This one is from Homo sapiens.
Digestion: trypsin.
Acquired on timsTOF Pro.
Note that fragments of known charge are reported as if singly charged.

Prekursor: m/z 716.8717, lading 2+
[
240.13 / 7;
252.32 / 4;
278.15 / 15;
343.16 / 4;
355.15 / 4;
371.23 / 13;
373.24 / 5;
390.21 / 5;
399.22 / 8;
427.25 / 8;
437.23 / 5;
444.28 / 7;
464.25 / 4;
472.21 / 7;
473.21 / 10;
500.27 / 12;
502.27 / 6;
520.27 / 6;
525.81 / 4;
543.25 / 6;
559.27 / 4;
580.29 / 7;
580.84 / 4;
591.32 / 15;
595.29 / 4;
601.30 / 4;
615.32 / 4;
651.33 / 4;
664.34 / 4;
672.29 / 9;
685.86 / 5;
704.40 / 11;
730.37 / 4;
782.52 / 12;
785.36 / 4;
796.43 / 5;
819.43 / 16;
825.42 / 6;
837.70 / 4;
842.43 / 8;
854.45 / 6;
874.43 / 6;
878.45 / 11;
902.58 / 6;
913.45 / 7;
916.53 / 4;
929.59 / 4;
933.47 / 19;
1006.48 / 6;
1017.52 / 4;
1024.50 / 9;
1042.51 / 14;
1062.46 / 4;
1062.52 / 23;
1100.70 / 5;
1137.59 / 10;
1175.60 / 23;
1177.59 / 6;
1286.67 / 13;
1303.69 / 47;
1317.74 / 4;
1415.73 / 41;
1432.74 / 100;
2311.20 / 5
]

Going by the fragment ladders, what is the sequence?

The neutral mass of the precursor (m/z 716.8717, 2+) is 1431.729 Da.

Reading from the C-terminal end, the y series starts at water plus a proton (19.018):
y? 520.27: +501.25 = a gap that this step does not resolve
y? 591.32: +71.05 = A
y? 704.40: +113.08 = L/I
y? 819.43: +115.03 = D
y? 933.47: +114.04 = N
y? 1062.52: +129.05 = E
y? 1175.60: +113.08 = L/I
y? 1303.69: +128.09 = K
MH+ exceeds the last y ion by 129.05, corresponding to E

The b ions, taken from the N-terminus, build up from a proton (1.007):
b? 371.23: +370.22 = a gap that this step does not resolve
b? 500.27: +129.04 = E
b? 842.43: +342.16 = a gap that this step does not resolve
b? 913.45: +71.02 = A
Step from the last b ion to MH+ less water: 501.28 = a gap that this step does not resolve

Sequence with mass gaps: EKLENDLA<gap 501.25>. L is written for L/I.

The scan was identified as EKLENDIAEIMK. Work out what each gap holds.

EIMK accounts for the 501.25 gap (calc. 501.262).
Calculated mass 1431.728 Da; observed 1431.729 Da.

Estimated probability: 0.99
Peak labels:
m/z 520.27: y4
m/z 591.32: y5
m/z 704.40: y6
m/z 819.43: y7
m/z 933.47: y8
m/z 1062.52: y9
m/z 1175.60: y10
m/z 1303.69: y11
m/z 371.23: b3
m/z 500.27: b4
m/z 842.43: b7
m/z 913.45: b8
m/z 1042.51: b9
m/z 502.27: y4-H2O
m/z 1286.67: y11-NH3
m/z 1024.50: b9-H2O
m/z 1137.59: b10-H2O
m/z 1432.74: p
m/z 343.16: internal-NDI